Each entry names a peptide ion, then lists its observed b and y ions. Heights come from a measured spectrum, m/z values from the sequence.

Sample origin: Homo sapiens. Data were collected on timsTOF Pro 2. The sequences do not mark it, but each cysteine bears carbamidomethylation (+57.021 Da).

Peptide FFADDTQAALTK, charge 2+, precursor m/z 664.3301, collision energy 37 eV
295.144(309) = b2
361.245(264) = y3
432.282(219) = y4
481.208(161) = b4
503.319(242) = y5
596.235(126) = b5
631.377(435) = y6
732.425(168) = y7
825.341(64) = b7
847.452(242) = y8
962.479(638) = y9
1033.516(999) = y10
1180.584(126) = y11
1181.547(29) = b11

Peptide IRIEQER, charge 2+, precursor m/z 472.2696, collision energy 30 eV
270.192(806) = b2
304.162(604) = y2
383.277(483) = b3
432.220(685) = y3
512.319(475) = b4
561.263(524) = y4
640.378(72) = b5
674.347(999) = y5
769.420(725) = b6
830.448(81) = y6

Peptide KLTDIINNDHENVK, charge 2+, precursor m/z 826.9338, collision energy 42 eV
360.224(928) = y3
489.267(371) = y4
571.345(610) = b5
626.326(999) = y5
684.429(663) = b6
741.353(274) = y6
855.396(699) = y7
969.438(203) = y8
1027.542(239) = b9
1082.522(469) = y9
1164.601(760) = b10
1293.643(230) = b11
1310.634(336) = y11
1407.686(566) = b12
1411.681(265) = y12

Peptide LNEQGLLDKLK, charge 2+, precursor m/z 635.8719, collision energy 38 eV
357.177(947) = b3
388.292(869) = y3
503.319(986) = y4
616.403(843) = y5
655.341(960) = b6
729.487(804) = y6
786.508(999) = y7
883.452(636) = b8
914.567(882) = y8
1011.547(649) = b9
1043.609(818) = y9
1124.631(376) = b10
1157.652(130) = y10

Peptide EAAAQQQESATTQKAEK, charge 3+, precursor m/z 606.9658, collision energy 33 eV
272.124(559) = b3
276.155(477) = y2
343.161(399) = b4
347.193(431) = y3
403.224(490) = y7++
438.743(289) = y8++
475.287(353) = y4
482.259(412) = y9++
546.780(600) = y10++
599.278(321) = b6
603.346(247) = y5
610.810(463) = y11++
674.839(458) = y12++
704.394(600) = y6
727.337(270) = b7
738.868(999) = y13++
774.387(490) = y14++
805.441(325) = y7
809.905(431) = y15++
845.424(229) = y16++
856.380(367) = b8
876.479(330) = y8
963.511(637) = y9
1092.553(995) = y10
1220.612(225) = y11

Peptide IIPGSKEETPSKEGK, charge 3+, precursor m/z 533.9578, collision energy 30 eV
333.177(550) = y3
502.748(373) = y9++
548.304(271) = y5
638.823(286) = y12++
645.357(282) = y6
687.349(999) = y13++
746.404(297) = y7
875.447(282) = y8
1004.490(250) = y9
1132.584(80) = y10
1276.638(123) = y12

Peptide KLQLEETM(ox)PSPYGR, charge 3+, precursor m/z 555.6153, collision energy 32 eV
338.674(594) = y6++
370.245(369) = b3
492.257(948) = y4
579.289(594) = y5
612.372(666) = b5
676.341(999) = y6
741.414(391) = b6
842.462(304) = b7
989.497(275) = b8

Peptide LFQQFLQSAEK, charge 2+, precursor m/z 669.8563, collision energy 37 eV
347.193(507) = y3
389.218(967) = b3
434.225(999) = y4
517.277(769) = b4
562.283(555) = y5
664.345(801) = b5
675.367(547) = y6
822.436(500) = y7
950.494(547) = y8
992.520(420) = b8
1063.557(285) = b9
1078.553(809) = y9
1225.621(658) = y10

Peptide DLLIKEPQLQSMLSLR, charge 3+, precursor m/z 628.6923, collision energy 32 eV
229.118(954) = b2
342.202(672) = b3
375.235(654) = y3
455.286(690) = b4
469.271(672) = b8++
488.319(572) = y4
525.813(173) = b9++
586.826(999) = y10++
619.360(754) = y5
633.359(164) = b11++
651.348(944) = y11++
706.392(663) = y6
712.424(445) = b6
715.395(409) = y12++
771.937(672) = y13++
809.477(718) = b7
828.479(627) = y14++
834.450(854) = y7
937.535(418) = b8
947.534(599) = y8
1050.619(518) = b9
1172.646(536) = y10
1178.678(345) = b10
1265.710(200) = b11
1301.688(336) = y11